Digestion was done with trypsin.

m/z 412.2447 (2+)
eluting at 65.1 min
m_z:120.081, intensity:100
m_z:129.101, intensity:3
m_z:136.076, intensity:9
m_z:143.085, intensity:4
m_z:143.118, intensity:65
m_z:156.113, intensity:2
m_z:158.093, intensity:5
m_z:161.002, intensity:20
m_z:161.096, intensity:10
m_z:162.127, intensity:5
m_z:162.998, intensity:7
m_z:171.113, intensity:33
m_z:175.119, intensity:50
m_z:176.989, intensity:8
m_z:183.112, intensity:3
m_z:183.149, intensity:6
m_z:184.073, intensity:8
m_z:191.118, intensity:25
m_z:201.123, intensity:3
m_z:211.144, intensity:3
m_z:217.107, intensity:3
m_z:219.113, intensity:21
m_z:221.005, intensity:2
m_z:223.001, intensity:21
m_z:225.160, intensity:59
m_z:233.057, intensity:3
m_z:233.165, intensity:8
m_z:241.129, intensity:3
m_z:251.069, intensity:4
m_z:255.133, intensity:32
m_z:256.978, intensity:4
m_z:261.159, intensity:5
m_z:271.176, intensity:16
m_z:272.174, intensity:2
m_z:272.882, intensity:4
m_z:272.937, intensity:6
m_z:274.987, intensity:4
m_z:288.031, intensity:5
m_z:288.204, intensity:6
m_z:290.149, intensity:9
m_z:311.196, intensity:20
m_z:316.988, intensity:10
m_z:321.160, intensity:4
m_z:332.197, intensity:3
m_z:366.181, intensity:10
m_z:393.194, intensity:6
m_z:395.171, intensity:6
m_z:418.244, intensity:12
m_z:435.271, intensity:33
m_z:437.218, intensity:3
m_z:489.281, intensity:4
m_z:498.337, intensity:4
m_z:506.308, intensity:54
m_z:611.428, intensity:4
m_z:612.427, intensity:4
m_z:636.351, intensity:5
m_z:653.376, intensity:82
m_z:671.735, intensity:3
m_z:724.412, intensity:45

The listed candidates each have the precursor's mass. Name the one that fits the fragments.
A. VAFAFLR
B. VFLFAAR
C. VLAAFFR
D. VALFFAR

Choice A, VAFAFLR. Matched b and y ions stand at 7 for A, 2 for B, 2 for C and 4 for D.

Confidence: almost certain, 99%
Assigned peaks: immonium F (120.081) | a(2)+ (143.118) | y(1)-NH3+ (158.093) | b(2)+ (171.113) | y(1)+ (175.119) | int. AF-CO (191.118) | int. AF (219.113) | int. FL-CO (233.165) | int. FL (261.159) | y(2)-NH3+ (271.176) | y(2)+ (288.204) | int. AFA (290.149) | int. AFL (332.197) | int. FAF (366.181) | y(3)-NH3+ (418.244) | y(3)+ (435.271) | int. AFAF (437.218) | y(4)-NH3+ (489.281) | y(4)+ (506.308) | y(5)-NH3+ (636.351) | y(5)+ (653.376) | y(6)+ (724.412)